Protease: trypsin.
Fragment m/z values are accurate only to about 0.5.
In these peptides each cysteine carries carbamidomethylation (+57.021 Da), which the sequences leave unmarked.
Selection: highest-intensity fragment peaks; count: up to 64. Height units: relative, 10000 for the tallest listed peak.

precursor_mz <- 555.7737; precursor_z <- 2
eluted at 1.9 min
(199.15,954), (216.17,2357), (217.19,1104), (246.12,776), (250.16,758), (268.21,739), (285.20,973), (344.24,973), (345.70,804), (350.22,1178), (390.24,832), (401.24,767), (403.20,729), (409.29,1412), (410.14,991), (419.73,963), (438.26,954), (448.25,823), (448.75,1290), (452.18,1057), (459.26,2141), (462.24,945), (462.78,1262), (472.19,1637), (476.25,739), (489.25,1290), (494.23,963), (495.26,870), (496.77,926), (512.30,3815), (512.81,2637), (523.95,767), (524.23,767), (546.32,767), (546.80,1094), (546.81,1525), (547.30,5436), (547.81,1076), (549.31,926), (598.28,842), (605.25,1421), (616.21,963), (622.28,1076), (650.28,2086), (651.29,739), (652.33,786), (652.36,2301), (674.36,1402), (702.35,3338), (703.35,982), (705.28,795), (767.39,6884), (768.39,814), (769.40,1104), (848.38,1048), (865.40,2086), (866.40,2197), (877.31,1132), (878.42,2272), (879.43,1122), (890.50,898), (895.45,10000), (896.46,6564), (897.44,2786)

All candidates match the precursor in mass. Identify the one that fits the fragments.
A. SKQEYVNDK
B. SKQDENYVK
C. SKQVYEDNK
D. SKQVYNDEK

SKQDENYVK (B).

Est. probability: 99%
Assignments: y2 = 246.12; y3 = 409.29; y5 = 652.36; y6 = 767.39; y7 = 895.45; y7^2 = 448.25; y8^2 = 512.30; b2 = 216.17; b3 = 344.24; b4 = 459.26; b6 = 702.35; b7 = 865.40; y7-NH3 = 878.42; b2-NH3 = 199.15; b7-NH3 = 848.38; precursor-H2O^2 = 546.81; b6 M+1 = 703.35; y6 M+1 = 768.39; y7-NH3 M+1 = 879.43; y7 M+1 = 896.46